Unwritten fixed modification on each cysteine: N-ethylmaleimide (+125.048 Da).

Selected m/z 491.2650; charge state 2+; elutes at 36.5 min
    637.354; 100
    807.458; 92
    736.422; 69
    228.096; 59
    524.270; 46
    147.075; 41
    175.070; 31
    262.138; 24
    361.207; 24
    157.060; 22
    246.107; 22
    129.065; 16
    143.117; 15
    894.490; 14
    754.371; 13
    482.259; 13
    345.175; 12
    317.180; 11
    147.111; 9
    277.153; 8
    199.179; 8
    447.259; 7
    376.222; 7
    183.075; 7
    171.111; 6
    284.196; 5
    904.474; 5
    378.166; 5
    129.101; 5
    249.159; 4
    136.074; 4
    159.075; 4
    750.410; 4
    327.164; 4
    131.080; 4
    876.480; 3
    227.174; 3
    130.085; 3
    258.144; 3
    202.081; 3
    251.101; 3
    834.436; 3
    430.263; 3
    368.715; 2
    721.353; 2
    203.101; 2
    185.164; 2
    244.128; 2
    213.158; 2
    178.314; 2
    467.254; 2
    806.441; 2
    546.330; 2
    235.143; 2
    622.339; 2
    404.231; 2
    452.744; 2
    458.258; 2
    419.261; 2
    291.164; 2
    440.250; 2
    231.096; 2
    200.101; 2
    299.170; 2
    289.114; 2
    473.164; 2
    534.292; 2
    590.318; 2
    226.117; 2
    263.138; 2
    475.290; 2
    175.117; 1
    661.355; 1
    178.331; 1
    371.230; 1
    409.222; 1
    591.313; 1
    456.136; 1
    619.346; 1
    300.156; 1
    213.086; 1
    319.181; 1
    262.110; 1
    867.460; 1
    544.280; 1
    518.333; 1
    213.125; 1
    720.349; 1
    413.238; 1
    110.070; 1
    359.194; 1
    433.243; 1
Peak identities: y1 +K at 147.111, y2 +D at 262.138, y3 +V at 361.207, y4 +Y at 524.270, y5 +L at 637.354, y5++ at 319.181, y6 +V at 736.422, y6++ at 368.715, y7 +A at 807.458, y7++ at 404.231, y8 +S at 894.490, b2 +SS at 175.070, b3 +A at 246.107, b4 +V at 345.175, b5 +L at 458.258, y1-H2O at 129.101, y1-NH3 at 130.085, y2-H2O at 244.128, y5-H2O at 619.346, y8-H2O at 876.480, b2-H2O at 157.060, b3-H2O at 228.096, b4-H2O at 327.164, b5-H2O at 440.250, a2 at 147.075, a4 at 317.180, a5 at 430.263, precursor-H2O++ at 482.259, internal SA-CO at 131.080, internal AV-CO at 143.117, internal SA at 159.075, internal AV at 171.111, internal VL-CO at 185.164, internal VL at 213.158, internal YV-CO at 235.143, internal LY-CO at 249.159, internal SAV at 258.144, internal YV at 263.138, internal LY at 277.153, internal AVL at 284.196, internal SAVL at 371.230, internal VLY at 376.222, internal YVD at 378.166, internal VLYV at 475.290, immonium Y at 136.074
Best hit: SSAVLYVDK
Estimated confidence: confident
Modified residues: none
Molecular formula: C44H72N10O15
Precursor mass error: -2.5 ppm
Cleavages seen: 8 of 8
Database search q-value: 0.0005
Source protein: Pyridoxal phosphate-dependent transferase (FGENESH: predicted gene_15.60, A0A0K3CPL2)
Protein positions: 448-456
Taxon: Rhodotorula toruloides
Residues whose order the peaks leave open: none
Further peaks fit a co-eluting peptide: IIYGGSVSGK (2+), giving b2 at 227.174, y3 at 291.164, b4 at 447.259, b6 at 591.313, y8 at 754.371, b9 at 834.436, y9 at 867.460

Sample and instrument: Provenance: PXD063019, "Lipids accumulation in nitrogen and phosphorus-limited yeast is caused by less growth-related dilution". Organisms in this study: Yarrowia lipolytica and Rhodotorula toruloides. Experimental condition: strain: IFO0880; material: cells; method: label-free data-dependent acquisition, Orbitrap Fusion Lumos. Peptides were generated by digestion with trypsin. Fragmentation method: HCD.